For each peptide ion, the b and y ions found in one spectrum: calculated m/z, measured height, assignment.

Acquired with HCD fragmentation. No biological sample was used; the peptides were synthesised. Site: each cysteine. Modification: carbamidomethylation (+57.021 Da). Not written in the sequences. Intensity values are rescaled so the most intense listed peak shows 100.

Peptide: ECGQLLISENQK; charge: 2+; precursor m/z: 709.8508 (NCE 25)
(147.113,3%) <y(1)>
(275.171,3%) <y(2)>
(290.081,17%) <b(2)>
(347.102,2%) <b(3)>
(389.214,11%) <y(3)>
(472.774,1%) <y(8)++>
(475.161,9%) <b(4)>
(518.257,11%) <y(4)>
(536.803,1%) <y(9)++>
(565.314,1%) <y(10)++>
(588.245,13%) <b(5)>
(605.289,100%) <y(5)>
(645.330,4%) <y(11)++>
(701.329,17%) <b(6)>
(718.373,74%) <y(6)>
(814.413,10%) <b(7)>
(831.457,59%) <y(7)>
(901.445,1%) <b(8)>
(944.541,34%) <y(8)>
(1030.487,1%) <b(9)>
(1072.600,3%) <y(9)>
(1129.621,23%) <y(10)>
(1144.530,1%) <b(10)>
(1272.589,1%) <b(11)>
(1289.652,1%) <y(11)>

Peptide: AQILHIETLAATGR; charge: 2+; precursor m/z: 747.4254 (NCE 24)
(175.119,9%) <y(1)>
(200.103,61%) <b(2)>
(232.140,7%) <y(2)>
(313.187,81%) <b(3)>
(333.188,9%) <y(3)>
(404.225,14%) <y(4)>
(426.271,27%) <b(4)>
(475.262,20%) <y(5)>
(534.793,84%) <y(10)++>
(563.330,62%) <b(5)>
(588.346,11%) <y(6)>
(591.336,65%) <y(11)++>
(647.878,71%) <y(12)++>
(676.414,55%) <b(6)>
(689.394,25%) <y(7)>
(711.907,8%) <y(13)++>
(805.457,18%) <b(7)>
(818.437,90%) <y(8)>
(906.504,6%) <b(8)>
(931.521,87%) <y(9)>
(1019.588,7%) <b(9)>
(1068.580,100%) <y(10)>
(1090.625,9%) <b(10)>
(1161.663,5%) <b(11)>
(1181.664,34%) <y(11)>
(1294.748,13%) <y(12)>

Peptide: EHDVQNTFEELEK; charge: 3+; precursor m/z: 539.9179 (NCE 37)
(147.113,94%) <y(1)>
(267.109,66%) <b(2)>
(276.155,65%) <y(2)>
(324.166,4%) <y(5)++>
(382.136,99%) <b(3)>
(389.239,53%) <y(3)>
(481.204,71%) <b(4)>
(518.282,53%) <y(4)>
(609.263,47%) <b(5)>
(647.325,100%) <y(5)>
(723.306,23%) <b(6)>
(794.393,77%) <y(6)>
(824.353,7%) <b(7)>
(895.441,11%) <y(7)>
(1009.484,7%) <y(8)>

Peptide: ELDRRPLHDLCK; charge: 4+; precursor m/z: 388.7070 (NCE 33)
(147.113,23%) <y(1)>
(210.617,2%) <y(3)++>
(243.134,4%) <b(2)>
(268.131,3%) <y(4)++>
(307.143,72%) <y(2)>
(335.685,7%) <b(5)++>
(336.660,9%) <y(5)++>
(339.858,17%) <b(8)+++>
(346.855,2%) <y(8)+++>
(358.161,2%) <b(3)>
(378.200,34%) <b(9)+++>
(384.212,73%) <b(6)++>
(398.889,49%) <y(9)+++>
(415.895,3%) <b(10)+++>
(420.228,32%) <y(3)>
(437.231,13%) <y(10)+++>
(440.754,77%) <b(7)++>
(469.238,11%) <b(11)+++>
(474.926,14%) <y(11)+++>
(509.283,40%) <b(8)++>
(535.254,43%) <y(4)>
(566.797,100%) <b(9)++>
(623.339,17%) <b(10)++>
(670.363,2%) <b(5)>
(672.313,3%) <y(5)>